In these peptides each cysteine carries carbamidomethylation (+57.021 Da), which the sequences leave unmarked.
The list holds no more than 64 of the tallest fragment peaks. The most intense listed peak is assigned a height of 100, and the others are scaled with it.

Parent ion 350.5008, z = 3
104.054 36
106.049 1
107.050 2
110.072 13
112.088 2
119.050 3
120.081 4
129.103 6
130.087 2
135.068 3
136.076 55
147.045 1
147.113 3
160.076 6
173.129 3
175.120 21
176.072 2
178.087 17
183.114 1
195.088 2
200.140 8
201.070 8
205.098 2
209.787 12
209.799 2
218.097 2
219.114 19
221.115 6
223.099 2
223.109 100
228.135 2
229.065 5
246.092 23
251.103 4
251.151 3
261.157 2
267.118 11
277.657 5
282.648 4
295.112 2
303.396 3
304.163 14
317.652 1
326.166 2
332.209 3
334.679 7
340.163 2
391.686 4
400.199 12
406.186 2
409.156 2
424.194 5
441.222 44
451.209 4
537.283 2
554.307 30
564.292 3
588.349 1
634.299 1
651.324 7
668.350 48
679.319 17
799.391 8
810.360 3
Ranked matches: {"SYMNIHER": "99%"}
Calculated mass: 1048.4760 Da
Precursor error: +4.3 ppm
Explained intensity: 75%
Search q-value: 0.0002
Matched peaks: y1 (175.12); y2 (304.16); y3 (441.22); y3^2 (221.12); y4 (554.31); y4^2 (277.66); y5 (668.35); y5^2 (334.68); y6 (799.39); y6^2 (400.20); b2 (251.10); y3-NH3 (424.19); y4-NH3 (537.28); y5-NH3 (651.32); y5-NH3^2 (326.17); y6-NH3^2 (391.69); a2 (223.11); int. NI-CO (200.14); int. MN-CO (218.10); int. NI (228.14); int. MN (246.09); int. IH (251.15); int. YM-CO (267.12); int. YM (295.11); int. YMN (409.16); imm(M) (104.05); imm(H) (110.07); imm(R-NH3) (112.09); imm(Y) (136.08)

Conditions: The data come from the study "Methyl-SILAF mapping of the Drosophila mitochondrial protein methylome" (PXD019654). Sample from Drosophila melanogaster. Enzyme: trypsin. MS/MS fragmentation: HCD.